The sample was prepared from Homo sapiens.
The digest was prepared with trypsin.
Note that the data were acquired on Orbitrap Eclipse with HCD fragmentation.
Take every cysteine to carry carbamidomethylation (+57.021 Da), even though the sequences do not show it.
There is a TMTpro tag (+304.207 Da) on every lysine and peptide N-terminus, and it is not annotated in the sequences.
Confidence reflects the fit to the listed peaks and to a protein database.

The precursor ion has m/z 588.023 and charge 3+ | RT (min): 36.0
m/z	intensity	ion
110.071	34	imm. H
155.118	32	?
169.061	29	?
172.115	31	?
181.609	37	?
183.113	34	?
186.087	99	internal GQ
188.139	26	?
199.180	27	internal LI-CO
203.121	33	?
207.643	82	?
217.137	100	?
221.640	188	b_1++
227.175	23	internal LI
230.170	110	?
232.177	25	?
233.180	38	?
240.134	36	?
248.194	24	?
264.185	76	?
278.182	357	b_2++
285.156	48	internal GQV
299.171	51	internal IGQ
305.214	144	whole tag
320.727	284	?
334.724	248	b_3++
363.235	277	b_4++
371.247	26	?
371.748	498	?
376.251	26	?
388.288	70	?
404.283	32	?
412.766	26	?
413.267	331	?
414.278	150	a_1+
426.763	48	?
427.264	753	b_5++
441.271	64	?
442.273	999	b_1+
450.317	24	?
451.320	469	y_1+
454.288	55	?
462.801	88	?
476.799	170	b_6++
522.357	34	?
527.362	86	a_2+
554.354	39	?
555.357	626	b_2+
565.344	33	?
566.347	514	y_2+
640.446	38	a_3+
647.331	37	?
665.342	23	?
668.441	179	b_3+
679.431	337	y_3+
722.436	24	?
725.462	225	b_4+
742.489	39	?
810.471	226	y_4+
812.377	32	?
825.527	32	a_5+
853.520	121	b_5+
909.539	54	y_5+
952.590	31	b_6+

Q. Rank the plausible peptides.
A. HLIGQVMIDK - 99%

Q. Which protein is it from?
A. tRNA (guanine(37)-N(1))-methyltransferase (TRMT5, Q32P41), residues 220 to 229.